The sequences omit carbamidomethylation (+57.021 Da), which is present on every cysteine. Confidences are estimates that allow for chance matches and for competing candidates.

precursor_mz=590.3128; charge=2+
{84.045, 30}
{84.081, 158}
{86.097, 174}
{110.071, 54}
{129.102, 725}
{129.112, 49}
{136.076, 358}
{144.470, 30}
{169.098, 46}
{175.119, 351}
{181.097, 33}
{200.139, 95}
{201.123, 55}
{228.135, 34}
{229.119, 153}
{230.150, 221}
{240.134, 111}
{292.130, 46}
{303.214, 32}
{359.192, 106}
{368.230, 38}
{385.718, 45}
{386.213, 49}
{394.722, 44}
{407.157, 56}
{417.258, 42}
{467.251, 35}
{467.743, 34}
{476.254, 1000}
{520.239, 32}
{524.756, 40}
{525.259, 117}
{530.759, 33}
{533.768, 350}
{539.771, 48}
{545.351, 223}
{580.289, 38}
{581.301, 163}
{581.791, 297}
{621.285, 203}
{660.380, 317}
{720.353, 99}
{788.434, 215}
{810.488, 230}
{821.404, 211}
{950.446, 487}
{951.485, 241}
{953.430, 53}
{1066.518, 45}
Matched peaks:
* 175.119 = y1+ +R
* 303.214 = y2+ +K
* 417.258 = y3+ +N
* 545.351 = y4+ +K
* 660.380 = y5+ +D
* 788.434 = y6+ +Q
* 394.722 = y6++
* 951.485 = y7+ +Y
* 476.254 = y7++
* 1066.518 = y8+ +D
* 533.768 = y8++
* 229.119 = b2+ +LD
* 520.239 = b4+ +YQ
* 385.718 = y6-H2O++
* 386.213 = y6-NH3++
* 467.251 = y7-H2O++
* 467.743 = y7-NH3++
* 524.756 = y8-H2O++
* 525.259 = y8-NH3++
* 201.123 = a2+
* 581.301 = p-H2O++
* 581.791 = p-NH3++
* 292.130 = int YQ
* 407.157 = int DYQ
* 84.045 = imm. Q-NH3
* 84.081 = imm. K-NH3
* 86.097 = imm. L/I
* 129.112 = imm. R
* 136.076 = imm. Y
Peptide call: LDYQDKNKR
Certainty: 90%
Modified residues: none
Chemical formula: C50H82N16O17
Calculated monoisotopic mass: 1178.6044 Da
Precursor mass error: +5.6 ppm
Share of listed intensity explained: 62%
Residues the ladder does not order: none

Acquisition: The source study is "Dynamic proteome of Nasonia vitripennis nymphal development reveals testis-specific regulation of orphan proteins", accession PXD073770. The sample was sourced from Nasonia vitripennis. The peptides result from digestion with trypsin. The peptides were measured on Q Exactive HF.